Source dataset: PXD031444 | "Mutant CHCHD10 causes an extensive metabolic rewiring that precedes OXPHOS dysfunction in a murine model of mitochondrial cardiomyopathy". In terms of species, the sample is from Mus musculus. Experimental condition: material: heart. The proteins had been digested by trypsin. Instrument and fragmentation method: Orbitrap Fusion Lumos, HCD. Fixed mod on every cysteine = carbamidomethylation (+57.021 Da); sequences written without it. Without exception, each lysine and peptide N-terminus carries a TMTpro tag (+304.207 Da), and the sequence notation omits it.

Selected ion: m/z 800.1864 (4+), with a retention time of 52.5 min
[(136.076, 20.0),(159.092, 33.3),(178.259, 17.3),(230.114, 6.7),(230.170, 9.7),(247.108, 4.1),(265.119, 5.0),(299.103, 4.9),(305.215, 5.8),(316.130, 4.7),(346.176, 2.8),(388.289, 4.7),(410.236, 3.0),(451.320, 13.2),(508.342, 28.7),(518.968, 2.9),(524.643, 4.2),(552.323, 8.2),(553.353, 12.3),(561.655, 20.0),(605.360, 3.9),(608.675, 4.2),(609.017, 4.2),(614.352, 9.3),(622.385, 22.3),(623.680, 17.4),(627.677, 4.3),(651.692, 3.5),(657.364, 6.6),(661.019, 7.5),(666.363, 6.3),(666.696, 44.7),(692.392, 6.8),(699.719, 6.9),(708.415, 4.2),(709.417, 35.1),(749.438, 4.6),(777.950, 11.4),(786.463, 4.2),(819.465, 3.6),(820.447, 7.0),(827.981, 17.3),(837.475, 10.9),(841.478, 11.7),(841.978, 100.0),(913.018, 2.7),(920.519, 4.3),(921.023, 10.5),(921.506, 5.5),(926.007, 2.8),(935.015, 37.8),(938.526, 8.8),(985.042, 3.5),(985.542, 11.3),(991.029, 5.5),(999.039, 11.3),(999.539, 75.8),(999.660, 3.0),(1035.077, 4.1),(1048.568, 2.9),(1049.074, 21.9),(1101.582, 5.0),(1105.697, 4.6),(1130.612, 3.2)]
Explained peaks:
mz,ion
136.076,imm(Y)
159.092,imm(W)
230.114,internal-TQ
247.108,internal-YT-H2O
265.119,internal-YT
305.215,intact tag
316.130,internal-WE
410.236,y5-H2O^2
451.320,y1
508.342,y2
518.968,b9^3
553.353,b4^2
561.655,b10^3
605.360,y3-NH3
622.385,y3
623.680,b11^3
666.696,b12^3
692.392,y4-NH3
699.719,b13^3
709.417,y4
749.438,b8^2
777.950,b9^2
819.465,y5-H2O
820.447,y5-NH3
837.475,y5
841.978,b10^2
920.519,y6-H2O
921.506,y6-NH3
926.007,b11-H2O^2
935.015,b11^2
938.526,y6
991.029,b12-NH3^2
999.539,b12^2
1049.074,b13^2
1101.582,y7
1105.697,b4
1130.612,b14^2
Candidates, best first: {"KRPDFASSGQWEVYTQSNGK": "firm"}
Monoisotopic mass: 3196.7087 Da | Error: +2.4 ppm | Share of listed intensity explained: 77% | Bond coverage: 13 of 19 | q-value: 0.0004 | Source protein: Dimethylaniline monooxygenase [N-oxide-forming] 2 (Fmo2, Q8K2I3) | Stretches of unproven order: K1-D4, F5-S8